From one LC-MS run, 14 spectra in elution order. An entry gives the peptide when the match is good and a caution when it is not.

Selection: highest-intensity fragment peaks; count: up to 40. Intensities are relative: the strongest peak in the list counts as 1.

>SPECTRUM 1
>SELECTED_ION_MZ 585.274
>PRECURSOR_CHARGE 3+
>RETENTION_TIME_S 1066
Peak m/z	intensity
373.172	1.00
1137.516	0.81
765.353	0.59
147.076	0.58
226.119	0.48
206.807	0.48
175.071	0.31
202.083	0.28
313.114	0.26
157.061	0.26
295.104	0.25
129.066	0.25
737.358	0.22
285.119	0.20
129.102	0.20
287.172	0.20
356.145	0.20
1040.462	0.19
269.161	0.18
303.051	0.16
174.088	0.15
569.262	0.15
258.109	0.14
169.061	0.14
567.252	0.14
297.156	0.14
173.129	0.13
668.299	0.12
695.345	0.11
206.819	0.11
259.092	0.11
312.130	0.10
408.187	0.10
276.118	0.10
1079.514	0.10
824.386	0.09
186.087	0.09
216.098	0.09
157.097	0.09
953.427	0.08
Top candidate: SSQGGSLPSEEKGHPQE [99%]
Elemental formula: C71H112N22O30; Protein's organism: Homo sapiens; Residues the ladder does not order: Q3-L7, G13-H14, Q16-E17
Peaks accounted for: 147.076 [a2+]; 157.061 [b2-H2O+]; 175.071 [b2+]; 186.087 [internal QG]; 202.083 [internal GGS]; 216.098 [internal SQ]; 226.119 [internal PQ]; 258.109 [y2-H2O+]; 259.092 [y2-NH3+]; 276.118 [y2+]; 285.119 [b3-H2O+]; 356.145 [y3-NH3+]; 373.172 [y3+]; 567.252 [y5+]; 569.262 [y10++]; 695.345 [y6+]; 824.386 [y7+]; 953.427 [y8+]; 1040.462 [y9+]; 1137.516 [y10+]

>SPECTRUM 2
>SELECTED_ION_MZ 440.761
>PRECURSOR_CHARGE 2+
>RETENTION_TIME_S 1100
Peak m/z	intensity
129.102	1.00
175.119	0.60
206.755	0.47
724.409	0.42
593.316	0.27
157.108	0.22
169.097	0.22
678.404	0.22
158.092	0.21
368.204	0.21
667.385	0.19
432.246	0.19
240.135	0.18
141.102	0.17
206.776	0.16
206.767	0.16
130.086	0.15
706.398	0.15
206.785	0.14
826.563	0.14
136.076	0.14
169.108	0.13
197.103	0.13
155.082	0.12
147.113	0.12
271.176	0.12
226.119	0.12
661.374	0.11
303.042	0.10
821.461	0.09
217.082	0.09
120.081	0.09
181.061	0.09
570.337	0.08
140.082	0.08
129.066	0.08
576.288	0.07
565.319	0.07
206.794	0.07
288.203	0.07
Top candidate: RGPGPQLR [99%]
Elemental formula: C37H65N15O10; Protein's organism: Homo sapiens; Residues the ladder does not order: P5-Q6
Peaks accounted for: 157.108 [y1-H2O+]; 158.092 [y1-NH3+]; 175.119 [y1+]; 197.103 [b2-NH3+]; 271.176 [y2-NH3+]; 288.203 [y2+]; 368.204 [b4+]; 432.246 [precursor-NH3++]; 565.319 [a6+]; 570.337 [y5+]; 576.288 [b6-NH3+]; 593.316 [b6+]; 667.385 [y6+]; 678.404 [a7+]; 706.398 [b7+]; 724.409 [y7+]

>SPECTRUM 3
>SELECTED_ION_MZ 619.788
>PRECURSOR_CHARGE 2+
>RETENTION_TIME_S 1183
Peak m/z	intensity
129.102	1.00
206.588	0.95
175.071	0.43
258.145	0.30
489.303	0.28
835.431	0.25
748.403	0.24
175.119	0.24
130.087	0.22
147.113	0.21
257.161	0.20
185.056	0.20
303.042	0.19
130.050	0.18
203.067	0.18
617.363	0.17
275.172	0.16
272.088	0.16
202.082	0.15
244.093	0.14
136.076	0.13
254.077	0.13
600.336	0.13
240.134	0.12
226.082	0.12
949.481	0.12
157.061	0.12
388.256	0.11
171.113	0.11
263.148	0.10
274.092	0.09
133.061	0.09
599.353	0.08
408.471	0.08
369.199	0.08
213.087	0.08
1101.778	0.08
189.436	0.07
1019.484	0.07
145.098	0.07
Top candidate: DSSNSMQTIQK [99%]
Elemental formula: C48H83N15O21S; Protein's organism: Homo sapiens; Residues the ladder does not order: D1-S2
Peaks accounted for: 129.102 [y1-H2O+]; 130.087 [y1-NH3+]; 147.113 [y1+]; 175.071 [a2+]; 185.056 [b2-H2O+]; 202.082 [internal SN]; 203.067 [b2+]; 257.161 [y2-H2O+]; 258.145 [y2-NH3+]; 272.088 [b3-H2O+]; 275.172 [y2+]; 388.256 [y3+]; 489.303 [y4+]; 599.353 [y5-H2O+]; 600.336 [y5-NH3+]; 617.363 [y5+]; 748.403 [y6+]; 835.431 [y7+]; 949.481 [y8+]; 1019.484 [y9-NH3+]

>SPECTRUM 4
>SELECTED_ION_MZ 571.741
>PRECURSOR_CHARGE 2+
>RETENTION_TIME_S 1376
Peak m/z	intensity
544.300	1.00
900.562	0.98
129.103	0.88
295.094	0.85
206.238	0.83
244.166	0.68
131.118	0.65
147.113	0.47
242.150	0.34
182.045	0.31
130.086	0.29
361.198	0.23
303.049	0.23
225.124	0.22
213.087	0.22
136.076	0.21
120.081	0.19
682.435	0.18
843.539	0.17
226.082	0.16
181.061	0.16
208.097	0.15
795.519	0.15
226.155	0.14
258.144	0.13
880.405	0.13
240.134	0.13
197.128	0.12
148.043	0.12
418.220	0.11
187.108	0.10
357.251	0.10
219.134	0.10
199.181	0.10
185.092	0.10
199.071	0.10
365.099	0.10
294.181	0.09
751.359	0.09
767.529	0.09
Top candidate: DM[Oxidation]EEEQAFK [75%]
Peaks accounted for: 120.081 [imm F]; 129.103 [y1-H2O+]; 130.086 [y1-NH3+]; 147.113 [y1+]; 199.071 [b2-CH4SO+]; 294.181 [y2+]; 751.359 [y6+]; 880.405 [y7+]

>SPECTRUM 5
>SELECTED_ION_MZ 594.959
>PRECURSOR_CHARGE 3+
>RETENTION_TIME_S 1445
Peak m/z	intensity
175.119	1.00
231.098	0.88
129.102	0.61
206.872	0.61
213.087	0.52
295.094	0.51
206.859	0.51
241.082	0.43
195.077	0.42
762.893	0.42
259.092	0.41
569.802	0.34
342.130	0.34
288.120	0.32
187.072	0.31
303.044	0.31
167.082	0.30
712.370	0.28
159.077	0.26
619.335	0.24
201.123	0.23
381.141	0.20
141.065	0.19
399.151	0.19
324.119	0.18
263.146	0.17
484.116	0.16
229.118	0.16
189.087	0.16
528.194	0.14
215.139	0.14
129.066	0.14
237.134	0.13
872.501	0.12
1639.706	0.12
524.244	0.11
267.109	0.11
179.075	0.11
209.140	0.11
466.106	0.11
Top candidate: EETGEVHEEELVARR [90%]
Elemental formula: C73H119N23O29; Protein's organism: Homo sapiens; Residues the ladder does not order: G4-E5, H7-E8, E9-R14
Peaks accounted for: 175.119 [y1+]; 231.098 [a2+]; 241.082 [b2-H2O+]; 259.092 [b2+]; 288.120 [internal ETG]; 342.130 [b3-H2O+]; 399.151 [b4-H2O+]; 528.194 [b5-H2O+]; 569.802 [y9++]; 619.335 [y10++]; 712.370 [y12++]; 762.893 [y13++]; 872.501 [y7+]

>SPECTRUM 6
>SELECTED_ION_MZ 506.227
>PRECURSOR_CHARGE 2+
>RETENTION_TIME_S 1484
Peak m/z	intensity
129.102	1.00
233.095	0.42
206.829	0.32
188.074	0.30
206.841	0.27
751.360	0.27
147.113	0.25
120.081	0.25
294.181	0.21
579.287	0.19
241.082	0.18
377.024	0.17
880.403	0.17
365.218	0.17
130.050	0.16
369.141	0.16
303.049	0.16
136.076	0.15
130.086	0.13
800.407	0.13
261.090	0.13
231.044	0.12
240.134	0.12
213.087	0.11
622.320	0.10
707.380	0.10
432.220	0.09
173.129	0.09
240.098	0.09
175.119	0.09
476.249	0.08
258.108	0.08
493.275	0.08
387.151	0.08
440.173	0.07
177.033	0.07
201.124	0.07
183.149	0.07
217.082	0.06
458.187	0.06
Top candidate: MEEEQAFK [99%]
Elemental formula: C43H66N10O16S; Protein's organism: Homo sapiens; Residues the ladder does not order: none
Peaks accounted for: 120.081 [imm F]; 129.102 [y1-H2O+]; 130.086 [y1-NH3+]; 147.113 [y1+]; 233.095 [a2+]; 261.090 [b2+]; 294.181 [y2+]; 365.218 [y3+]; 369.141 [internal EEQ-H2O]; 387.151 [internal EEQ]; 458.187 [internal EEQA]; 476.249 [y4-NH3+]; 493.275 [y4+]; 622.320 [y5+]; 751.360 [y6+]; 880.403 [y7+]

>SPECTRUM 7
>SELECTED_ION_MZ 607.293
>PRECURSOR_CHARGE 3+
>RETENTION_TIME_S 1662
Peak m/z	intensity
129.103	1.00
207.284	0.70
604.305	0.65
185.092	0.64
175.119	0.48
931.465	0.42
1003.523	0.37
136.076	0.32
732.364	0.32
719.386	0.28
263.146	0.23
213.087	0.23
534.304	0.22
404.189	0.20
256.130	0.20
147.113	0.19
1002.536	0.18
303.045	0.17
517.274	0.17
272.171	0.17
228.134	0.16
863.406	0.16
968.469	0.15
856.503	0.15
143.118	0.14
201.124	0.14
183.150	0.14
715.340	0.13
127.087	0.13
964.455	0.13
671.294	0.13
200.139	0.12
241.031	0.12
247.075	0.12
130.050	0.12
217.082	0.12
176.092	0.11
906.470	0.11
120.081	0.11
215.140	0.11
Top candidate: GGIQNEKETMQSLNDR [99%]
Elemental formula: C72H122N24O29S; Protein's organism: Homo sapiens; Residues the ladder does not order: G1-I3, Q4-E8, N14-D15
Peaks accounted for: 175.119 [y1+]; 200.139 [a3+]; 228.134 [b3+]; 404.189 [y3+]; 517.274 [y4+]; 604.305 [y5+]; 715.340 [y6-NH3+]; 732.364 [y6+]; 863.406 [y7+]; 964.455 [y8+]

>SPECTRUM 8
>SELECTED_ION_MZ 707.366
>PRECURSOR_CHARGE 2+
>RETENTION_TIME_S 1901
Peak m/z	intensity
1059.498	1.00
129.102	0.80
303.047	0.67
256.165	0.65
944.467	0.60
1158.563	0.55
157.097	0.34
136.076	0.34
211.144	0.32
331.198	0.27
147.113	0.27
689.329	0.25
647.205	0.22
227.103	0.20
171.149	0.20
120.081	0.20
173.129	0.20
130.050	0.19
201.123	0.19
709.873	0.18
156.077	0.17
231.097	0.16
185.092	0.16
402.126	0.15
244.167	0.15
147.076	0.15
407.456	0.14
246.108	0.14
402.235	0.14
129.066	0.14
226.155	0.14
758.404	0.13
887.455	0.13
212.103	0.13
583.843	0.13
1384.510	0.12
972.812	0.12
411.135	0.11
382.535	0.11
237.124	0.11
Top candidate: VGVVDGENELASPK [99%]
Elemental formula: C60H100N16O23; Protein's organism: Homo sapiens; Residues the ladder does not order: V1-G2, N8-L10
Peaks accounted for: 129.102 [a2+]; 147.113 [y1+]; 157.097 [b2+]; 185.092 [internal SP]; 226.155 [y2-H2O+]; 244.167 [y2+]; 256.165 [b3+]; 331.198 [y3+]; 402.235 [y4+]; 758.404 [y7+]; 887.455 [y8+]; 944.467 [y9+]; 1059.498 [y10+]; 1158.563 [y11+]

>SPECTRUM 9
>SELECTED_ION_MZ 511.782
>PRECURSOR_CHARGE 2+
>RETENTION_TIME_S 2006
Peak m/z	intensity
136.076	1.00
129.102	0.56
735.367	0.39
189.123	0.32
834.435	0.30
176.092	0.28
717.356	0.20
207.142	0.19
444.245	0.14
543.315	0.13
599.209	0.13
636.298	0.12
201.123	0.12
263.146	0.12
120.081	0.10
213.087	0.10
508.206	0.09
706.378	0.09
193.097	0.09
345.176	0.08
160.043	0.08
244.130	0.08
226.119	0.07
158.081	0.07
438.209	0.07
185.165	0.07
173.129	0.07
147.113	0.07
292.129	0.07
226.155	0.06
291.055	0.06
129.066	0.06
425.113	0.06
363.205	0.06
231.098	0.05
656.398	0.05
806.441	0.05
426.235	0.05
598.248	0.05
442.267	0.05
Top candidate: AGYTDKVVIG [99%]
Elemental formula: C46H75N11O15; Protein's organism: Homo sapiens; Residues the ladder does not order: A1-G2, T4-D5, I9-G10
Peaks accounted for: 129.066 [b2+]; 136.076 [imm Y]; 189.123 [y2+]; 244.130 [internal DK]; 292.129 [b3+]; 345.176 [internal TDK]; 442.267 [internal DKVV]; 444.245 [internal TDKV]; 508.206 [b5+]; 636.298 [b6+]; 717.356 [b7-H2O+]; 735.367 [b7+]; 806.441 [a8+]; 834.435 [b8+]

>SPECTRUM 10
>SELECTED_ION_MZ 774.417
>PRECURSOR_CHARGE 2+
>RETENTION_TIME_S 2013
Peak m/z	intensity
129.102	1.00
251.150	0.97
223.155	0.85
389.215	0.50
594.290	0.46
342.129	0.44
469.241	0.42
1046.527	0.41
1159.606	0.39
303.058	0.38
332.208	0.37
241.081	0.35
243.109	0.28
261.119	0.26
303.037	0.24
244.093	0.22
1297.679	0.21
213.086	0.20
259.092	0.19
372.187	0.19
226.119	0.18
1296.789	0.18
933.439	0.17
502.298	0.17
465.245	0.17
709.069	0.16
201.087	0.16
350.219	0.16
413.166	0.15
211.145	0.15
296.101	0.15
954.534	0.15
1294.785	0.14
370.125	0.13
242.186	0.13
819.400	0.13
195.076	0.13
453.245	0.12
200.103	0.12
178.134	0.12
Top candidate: HLVDEPQNLIKQN [99%]
Elemental formula: C67H110N20O22; Protein's organism: Bos taurus; Residues the ladder does not order: H1-L2, P6-Q7, Q12-N13
Peaks accounted for: 223.155 [a2+]; 226.119 [internal PQ]; 242.186 [internal IK]; 243.109 [y2-H2O+]; 244.093 [y2-NH3+]; 251.150 [b2+]; 261.119 [y2+]; 332.208 [b3-H2O+]; 342.129 [internal DEP]; 350.219 [b3+]; 372.187 [y3-NH3+]; 389.215 [y3+]; 453.245 [internal PQNL]; 465.245 [b4+]; 502.298 [y4+]; 594.290 [b5+]; 819.400 [b7+]; 933.439 [b8+]; 954.534 [y8+]; 1046.527 [b9+]; 1159.606 [b10+]; 1297.679 [y11+]

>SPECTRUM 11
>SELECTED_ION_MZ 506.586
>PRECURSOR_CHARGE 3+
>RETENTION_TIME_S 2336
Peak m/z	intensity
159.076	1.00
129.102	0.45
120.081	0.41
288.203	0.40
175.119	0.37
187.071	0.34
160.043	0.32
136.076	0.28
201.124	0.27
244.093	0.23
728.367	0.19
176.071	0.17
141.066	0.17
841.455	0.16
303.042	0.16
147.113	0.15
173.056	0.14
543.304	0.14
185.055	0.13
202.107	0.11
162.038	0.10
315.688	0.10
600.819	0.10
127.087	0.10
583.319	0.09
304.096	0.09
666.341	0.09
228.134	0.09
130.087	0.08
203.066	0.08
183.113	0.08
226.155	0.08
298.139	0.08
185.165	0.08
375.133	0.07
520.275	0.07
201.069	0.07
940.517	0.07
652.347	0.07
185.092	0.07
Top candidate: DAMDGAVLDGRELR [90%]
Elemental formula: C61H104N20O23S; Protein's organism: Homo sapiens; Residues the ladder does not order: D1-A2, G5-D9, G10-E12
Peaks accounted for: 159.076 [a2+]; 173.056 [internal DG]; 175.119 [y1+]; 187.071 [b2+]; 228.134 [internal GAV]; 244.093 [internal DGA]; 288.203 [y2+]; 304.096 [internal MDG]; 315.688 [y5++]; 375.133 [internal AMDG]; 543.304 [y10++]; 600.819 [y11++]; 666.341 [y12++]; 728.367 [y6-NH3+]; 841.455 [y7-NH3+]; 940.517 [y8-NH3+]

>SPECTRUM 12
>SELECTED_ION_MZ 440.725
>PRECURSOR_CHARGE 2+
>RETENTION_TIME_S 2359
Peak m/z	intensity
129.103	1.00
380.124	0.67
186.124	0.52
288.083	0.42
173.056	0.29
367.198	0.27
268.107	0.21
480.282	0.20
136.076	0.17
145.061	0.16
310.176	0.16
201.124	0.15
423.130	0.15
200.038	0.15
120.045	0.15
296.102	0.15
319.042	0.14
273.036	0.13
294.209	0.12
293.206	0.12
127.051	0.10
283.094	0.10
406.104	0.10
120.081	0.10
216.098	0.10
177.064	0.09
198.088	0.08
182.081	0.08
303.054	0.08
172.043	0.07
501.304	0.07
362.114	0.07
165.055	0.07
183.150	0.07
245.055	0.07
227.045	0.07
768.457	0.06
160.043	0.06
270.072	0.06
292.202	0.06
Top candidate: DGDILGKY [99%]
Elemental formula: C39H61N9O14; Protein's organism: Homo sapiens; Residues the ladder does not order: D1-G2
Peaks accounted for: 136.076 [imm Y]; 145.061 [a2+]; 173.056 [b2+]; 182.081 [y1+]; 270.072 [b3-H2O+]; 288.083 [b3+]; 310.176 [y2+]; 367.198 [y3+]; 480.282 [y4+]

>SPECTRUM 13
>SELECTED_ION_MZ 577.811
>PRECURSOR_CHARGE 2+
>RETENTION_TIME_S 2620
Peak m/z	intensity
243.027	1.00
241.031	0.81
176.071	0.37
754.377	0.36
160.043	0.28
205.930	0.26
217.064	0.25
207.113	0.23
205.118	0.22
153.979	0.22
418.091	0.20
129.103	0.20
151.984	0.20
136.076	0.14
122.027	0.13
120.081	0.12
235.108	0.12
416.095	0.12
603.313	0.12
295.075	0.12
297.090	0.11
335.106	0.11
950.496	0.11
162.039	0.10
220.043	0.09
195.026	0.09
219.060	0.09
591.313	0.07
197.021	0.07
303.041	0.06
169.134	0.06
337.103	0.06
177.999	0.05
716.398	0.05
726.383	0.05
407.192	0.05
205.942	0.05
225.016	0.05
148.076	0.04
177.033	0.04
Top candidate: SFIKDYPVVS [70%]
Peaks accounted for: 120.081 [imm F]; 136.076 [imm Y]; 205.118 [y2+]; 207.113 [a2+]; 235.108 [b2+]; 407.192 [internal KDY]; 591.313 [b5+]; 726.383 [a6+]; 754.377 [b6+]; 950.496 [b8+]

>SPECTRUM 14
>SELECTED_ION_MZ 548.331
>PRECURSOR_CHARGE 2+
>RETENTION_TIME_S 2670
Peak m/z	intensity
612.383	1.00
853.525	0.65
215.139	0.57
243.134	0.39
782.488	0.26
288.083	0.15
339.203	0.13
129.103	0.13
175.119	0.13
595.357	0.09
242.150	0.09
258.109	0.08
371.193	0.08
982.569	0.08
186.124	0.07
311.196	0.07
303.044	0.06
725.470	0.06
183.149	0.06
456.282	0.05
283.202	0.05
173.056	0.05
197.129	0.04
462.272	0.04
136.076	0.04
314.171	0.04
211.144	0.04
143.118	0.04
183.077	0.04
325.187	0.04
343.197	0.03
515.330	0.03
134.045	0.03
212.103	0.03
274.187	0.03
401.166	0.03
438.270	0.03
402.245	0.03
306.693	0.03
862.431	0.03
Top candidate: LEAGLPLQVR [99%]
Elemental formula: C49H86N14O14; Protein's organism: Homo sapiens; Residues the ladder does not order: none
Peaks accounted for: 175.119 [y1+]; 183.149 [internal LP-CO]; 211.144 [internal LP]; 215.139 [a2+]; 242.150 [internal LQ]; 243.134 [b2+]; 258.109 [internal EAG]; 274.187 [y2+]; 306.693 [y5++]; 314.171 [b3+]; 339.203 [internal PLQ]; 343.197 [a4+]; 371.193 [b4+]; 402.245 [y3+]; 438.270 [internal PLQV]; 515.330 [y4+]; 595.357 [y5-NH3+]; 612.383 [y5+]; 725.470 [y6+]; 782.488 [y7+]; 853.525 [y8+]; 982.569 [y9+]

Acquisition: The origin of the sample is Homo sapiens. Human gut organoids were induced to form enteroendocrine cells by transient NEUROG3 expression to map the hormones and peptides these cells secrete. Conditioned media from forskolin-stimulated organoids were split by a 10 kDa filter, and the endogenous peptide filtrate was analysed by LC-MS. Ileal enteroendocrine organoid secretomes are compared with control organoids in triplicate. Conditions of this sample: material: organoid conditioned medium; treatment: forskolin; dose: 10 µM; time: 24 h secretion after 5 days differentiation; extract: 10 kDa filtrate, endogenous peptides. The sample was digested using trypsin. MS instrument: Q Exactive HF | fragmentation: HCD.